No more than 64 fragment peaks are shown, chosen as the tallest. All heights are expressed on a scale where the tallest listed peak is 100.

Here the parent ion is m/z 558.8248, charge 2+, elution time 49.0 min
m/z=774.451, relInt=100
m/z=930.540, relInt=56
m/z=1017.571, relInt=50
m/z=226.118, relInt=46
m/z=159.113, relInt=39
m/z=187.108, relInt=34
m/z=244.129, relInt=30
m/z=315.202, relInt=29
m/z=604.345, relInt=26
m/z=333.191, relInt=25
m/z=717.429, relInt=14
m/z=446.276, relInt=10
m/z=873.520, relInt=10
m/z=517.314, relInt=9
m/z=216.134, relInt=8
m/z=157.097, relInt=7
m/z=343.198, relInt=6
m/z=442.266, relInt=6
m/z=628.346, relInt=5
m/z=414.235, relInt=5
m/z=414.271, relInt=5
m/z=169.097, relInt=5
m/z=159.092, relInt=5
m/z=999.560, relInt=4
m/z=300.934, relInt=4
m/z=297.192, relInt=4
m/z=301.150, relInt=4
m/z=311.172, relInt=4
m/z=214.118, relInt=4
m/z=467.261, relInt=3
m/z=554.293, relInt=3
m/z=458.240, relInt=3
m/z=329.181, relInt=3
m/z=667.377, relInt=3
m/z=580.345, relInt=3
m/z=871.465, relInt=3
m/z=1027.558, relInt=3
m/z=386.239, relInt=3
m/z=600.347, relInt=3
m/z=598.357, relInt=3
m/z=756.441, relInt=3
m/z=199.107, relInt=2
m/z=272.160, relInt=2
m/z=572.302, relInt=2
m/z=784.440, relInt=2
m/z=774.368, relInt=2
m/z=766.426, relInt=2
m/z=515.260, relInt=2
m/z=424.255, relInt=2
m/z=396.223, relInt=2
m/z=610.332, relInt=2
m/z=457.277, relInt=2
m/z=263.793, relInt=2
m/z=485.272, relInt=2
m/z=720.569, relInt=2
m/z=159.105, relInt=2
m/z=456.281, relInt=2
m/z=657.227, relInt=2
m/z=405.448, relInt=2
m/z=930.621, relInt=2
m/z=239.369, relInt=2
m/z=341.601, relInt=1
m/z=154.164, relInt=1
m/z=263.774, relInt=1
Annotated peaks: 333.19: y2, 446.28: y3, 517.31: y4, 604.35: y5, 717.43: y6, 774.45: y7, 873.52: y8, 930.54: y9, 1017.57: y10, 187.11: b2, 244.13: b3, 343.20: b4, 756.44: y7-H2O, 999.56: y10-H2O, 169.10: b2-H2O, 226.12: b3-H2O, 159.11: a2, 216.13: a3, 315.20: a4, 157.10: GV internal, 214.12: GVG internal, 272.16: LSA internal, 301.15: SGVG internal, 329.18: GLSA internal, 458.24: SALW internal, 159.09: immonium W
Putative peptide: VSGVGLSALWK (0.99)
Theoretical neutral mass: 1115.6339 Da | Intensity explained: 85% | Cleavages seen: 9 of 10 | Neutral mass: 1115.635 Da

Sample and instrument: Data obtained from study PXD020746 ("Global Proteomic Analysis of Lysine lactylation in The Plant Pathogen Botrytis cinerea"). The sample: organism: Botrytis cinerea; strain: B05.10; material: mycelium; genotype: wild type; medium: YEPD; extract: anti-lactyllysine enriched tryptic peptides. Proteolysis: trypsin. Instrument: Q Exactive HF (fragmentation by HCD).